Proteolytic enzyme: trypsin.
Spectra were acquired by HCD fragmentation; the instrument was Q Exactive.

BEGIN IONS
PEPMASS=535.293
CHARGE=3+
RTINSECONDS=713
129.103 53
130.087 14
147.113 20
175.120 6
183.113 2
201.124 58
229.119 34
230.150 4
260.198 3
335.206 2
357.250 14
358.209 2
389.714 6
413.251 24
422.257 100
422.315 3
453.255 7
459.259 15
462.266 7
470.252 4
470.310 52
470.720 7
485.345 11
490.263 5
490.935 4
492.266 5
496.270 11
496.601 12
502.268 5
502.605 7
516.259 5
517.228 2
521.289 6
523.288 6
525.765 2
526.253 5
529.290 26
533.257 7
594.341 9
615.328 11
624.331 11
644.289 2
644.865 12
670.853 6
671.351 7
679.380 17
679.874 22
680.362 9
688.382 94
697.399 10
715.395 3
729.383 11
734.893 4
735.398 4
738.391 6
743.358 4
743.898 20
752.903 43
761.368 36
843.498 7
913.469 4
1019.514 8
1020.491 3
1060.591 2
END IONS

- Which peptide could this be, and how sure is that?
  VESTKTDSRDKPLK (prob. 0.99)

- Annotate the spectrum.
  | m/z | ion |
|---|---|
| 147.113 | y1 |
| 260.198 | y2 |
| 357.250 | y3 |
| 485.345 | y4 |
| 843.498 | y7 |
| 422.257 | y7++ |
| 594.341 | y10++ |
| 644.865 | y11++ |
| 688.382 | y12++ |
| 459.259 | y12+++ |
| 752.903 | y13++ |
| 502.268 | y13+++ |
| 229.119 | b2 |
| 761.368 | b7 |
| 729.383 | b13++ |
| 129.103 | y1-H2O |
| 130.087 | y1-NH3 |
| 413.251 | y7-H2O++ |
| 521.289 | y9-H2O++ |
| 679.380 | y12-H2O++ |
| 679.874 | y12-NH3++ |
| 743.898 | y13-H2O++ |
| 743.358 | b7-H2O |
| 201.124 | a2 |
| 529.290 | precursor-H2O+++ |
| 230.150 | int TK |
| 502.605 | y13+++ 13C |